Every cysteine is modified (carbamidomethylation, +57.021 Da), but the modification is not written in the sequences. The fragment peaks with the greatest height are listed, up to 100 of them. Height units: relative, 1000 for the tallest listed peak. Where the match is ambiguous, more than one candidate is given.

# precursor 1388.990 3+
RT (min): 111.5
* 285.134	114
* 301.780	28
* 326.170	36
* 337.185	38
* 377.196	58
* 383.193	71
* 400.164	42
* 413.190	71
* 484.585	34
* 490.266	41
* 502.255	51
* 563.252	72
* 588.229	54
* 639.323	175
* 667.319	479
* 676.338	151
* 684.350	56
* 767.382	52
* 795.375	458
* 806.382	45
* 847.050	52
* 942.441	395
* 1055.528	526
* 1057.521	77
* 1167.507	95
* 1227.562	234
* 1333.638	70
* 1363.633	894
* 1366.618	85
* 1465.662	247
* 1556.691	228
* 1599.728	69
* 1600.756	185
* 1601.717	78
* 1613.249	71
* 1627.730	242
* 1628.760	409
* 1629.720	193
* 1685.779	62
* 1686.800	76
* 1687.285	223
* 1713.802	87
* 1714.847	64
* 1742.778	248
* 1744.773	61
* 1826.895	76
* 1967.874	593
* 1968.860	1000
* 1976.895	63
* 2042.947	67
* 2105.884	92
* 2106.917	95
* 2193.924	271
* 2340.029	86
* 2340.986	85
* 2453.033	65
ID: GPIDFHQFIGDSWVILFSHPEDYTPVCTTELGEMAR
Estimated probability: 90%
Formula: C189H274N46O57S2; Share of listed intensity explained: 58%; Source protein: Thioredoxin domain-containing protein (SMACR_07435, A0A8S8ZLW2); Protein positions: 26-61; Taxon: Sordaria macrospora; Observed mass: 4163.948 Da
Peak assignments:
y3: 377.196
y5: 563.252
y6: 676.338
y10: 1167.507
y12: 1363.633
y14: 1627.730
y15: 1742.778
y17: 1968.860
y20: 2340.029
y29(2+): 1685.779
b4: 383.193
b6: 667.319
b7: 795.375
b8: 942.441
b9: 1055.528
b11: 1227.562
b14: 1599.728
a6: 639.323
a7: 767.382
internal FH: 285.134
internal PID: 326.170
internal FHQ: 413.190

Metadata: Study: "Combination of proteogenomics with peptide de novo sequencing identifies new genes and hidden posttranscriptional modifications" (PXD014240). The sample under study is from Sordaria macrospora. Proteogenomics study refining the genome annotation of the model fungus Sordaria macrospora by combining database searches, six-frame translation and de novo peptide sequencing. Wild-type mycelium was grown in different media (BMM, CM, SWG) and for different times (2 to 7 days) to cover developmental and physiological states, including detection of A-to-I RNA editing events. Peptides were generated by digestion with trypsin.